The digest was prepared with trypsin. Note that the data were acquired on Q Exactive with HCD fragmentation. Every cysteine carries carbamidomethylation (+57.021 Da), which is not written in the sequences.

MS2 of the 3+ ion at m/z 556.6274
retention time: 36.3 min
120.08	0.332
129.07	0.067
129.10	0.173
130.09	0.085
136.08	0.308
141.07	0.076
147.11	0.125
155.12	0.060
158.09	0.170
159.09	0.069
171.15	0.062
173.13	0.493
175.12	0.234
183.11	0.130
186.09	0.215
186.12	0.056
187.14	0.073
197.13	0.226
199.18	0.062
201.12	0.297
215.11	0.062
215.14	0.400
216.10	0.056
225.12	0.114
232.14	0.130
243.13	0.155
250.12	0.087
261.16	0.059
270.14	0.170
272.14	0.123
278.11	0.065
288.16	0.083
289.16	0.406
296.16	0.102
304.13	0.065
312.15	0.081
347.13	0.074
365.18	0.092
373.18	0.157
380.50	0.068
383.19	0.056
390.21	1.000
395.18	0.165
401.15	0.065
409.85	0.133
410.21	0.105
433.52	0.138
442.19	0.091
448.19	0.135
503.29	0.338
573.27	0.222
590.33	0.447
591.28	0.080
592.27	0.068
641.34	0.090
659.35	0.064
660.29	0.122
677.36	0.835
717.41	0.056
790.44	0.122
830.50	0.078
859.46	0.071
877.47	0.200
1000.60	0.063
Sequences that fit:
  ELANYSISLSSLTGGR, 50%
  ELANYSISLSSITGGR, 50%
Precursor neutral mass: 1666.860 Da
Peak labels, taking the likeliest candidate: 136.08 = Imm-Y, 158.09 = y1-NH3, 173.13 = internal-SI-CO, 175.12 = y1, 183.11 = internal-SI-H2O, 186.09 = internal-AN, 201.12 = internal-SI, 215.11 = y2-NH3, 215.14 = a2, 216.10 = internal-TGG, 225.12 = b2-H2O, 232.14 = y2, 243.13 = b2, 250.12 = internal-NY-CO, 270.14 = internal-SIS-H2O, 272.14 = y3-NH3, 278.11 = internal-NY, 288.16 = internal-SIS, 289.16 = y3, 296.16 = b3-H2O, 373.18 = y4-NH3, 390.21 = y4, 503.29 = y5, 573.27 = b5-H2O, 590.33 = y6, 591.28 = b5, 659.35 = y7-H2O, 660.29 = b6-H2O, 677.36 = y7, 790.44 = y8, 859.46 = y9-H2O, 877.47 = y9